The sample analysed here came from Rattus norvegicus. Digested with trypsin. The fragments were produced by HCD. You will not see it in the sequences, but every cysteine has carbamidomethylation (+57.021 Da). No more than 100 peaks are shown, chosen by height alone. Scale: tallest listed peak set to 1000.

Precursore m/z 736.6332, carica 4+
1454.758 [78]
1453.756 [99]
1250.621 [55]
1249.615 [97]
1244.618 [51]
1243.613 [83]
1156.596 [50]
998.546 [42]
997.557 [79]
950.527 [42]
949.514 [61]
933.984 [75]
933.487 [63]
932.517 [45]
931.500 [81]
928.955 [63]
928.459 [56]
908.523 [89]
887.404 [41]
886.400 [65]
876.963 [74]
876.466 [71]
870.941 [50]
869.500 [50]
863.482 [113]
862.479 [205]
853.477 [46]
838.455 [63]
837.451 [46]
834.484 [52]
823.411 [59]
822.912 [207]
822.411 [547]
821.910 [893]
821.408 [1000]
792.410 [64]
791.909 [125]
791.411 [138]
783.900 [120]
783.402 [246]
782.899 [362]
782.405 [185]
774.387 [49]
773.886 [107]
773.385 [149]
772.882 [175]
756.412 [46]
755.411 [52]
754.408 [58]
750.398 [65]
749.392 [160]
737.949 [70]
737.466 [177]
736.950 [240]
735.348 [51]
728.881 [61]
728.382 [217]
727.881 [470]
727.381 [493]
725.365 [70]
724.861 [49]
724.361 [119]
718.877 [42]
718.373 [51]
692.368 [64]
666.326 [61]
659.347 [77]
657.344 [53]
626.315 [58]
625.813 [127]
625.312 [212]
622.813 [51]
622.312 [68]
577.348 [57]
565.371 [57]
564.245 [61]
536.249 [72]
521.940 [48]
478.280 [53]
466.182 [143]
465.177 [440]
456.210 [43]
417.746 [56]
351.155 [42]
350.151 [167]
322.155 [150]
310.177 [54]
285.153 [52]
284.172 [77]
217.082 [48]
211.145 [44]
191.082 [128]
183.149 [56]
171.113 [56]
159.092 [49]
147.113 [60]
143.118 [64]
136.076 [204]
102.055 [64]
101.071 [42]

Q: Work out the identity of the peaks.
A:
y1+ +K 147.113
y2+ +H 284.172
y6+ 754.408
y7+ +V 853.477
y10+ +SSE 1156.596
y11+ +S 1243.613
y11++ 622.312
y13+ +PL 1453.756
y13++ 727.381
y14++ +Q 791.411
y16++ +GI 876.466
y17++ +N 933.487
y27++++ 718.877
b2+ +AV 171.113
b5+ +VHA 478.280
b6+ +V 577.348
b7+ +D 692.368
b8+ +G 749.392
b9+ +L 862.479
b10+ +S 949.514
b13+ +ENG 1249.615
b13++ 625.312
y13-H2O++ 718.373
y14-H2O++ 782.405
y14-NH3++ 782.899
b10-H2O+ 931.500
a2+ 143.118
a9+ 834.484
internal PL-CO 183.149
internal PL 211.145
internal SE 217.082
Imm-Q 101.071
Imm-E 102.055
y11++ 13C 622.813
b13++ 13C 625.813
b13++ 13C2 626.315
y13++ 13C 727.881
y13++ 13C2 728.382
y13++ 13C3 728.881
b8+ 13C 750.398
y6+ 13C 755.411
y6+ 13C2 756.412
y14-NH3++ 13C 783.402
y14-NH3++ 13C2 783.900
y14++ 13C 791.909
y14++ 13C2 792.410
b9+ 13C 863.482
y16++ 13C 876.963
y17++ 13C 933.984
y11+ 13C 1244.618
b13+ 13C 1250.621
y13+ 13C 1454.758

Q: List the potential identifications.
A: AVVHAVDGLSENGIQPLSSSEVDELIHK
ID confidence: 0.99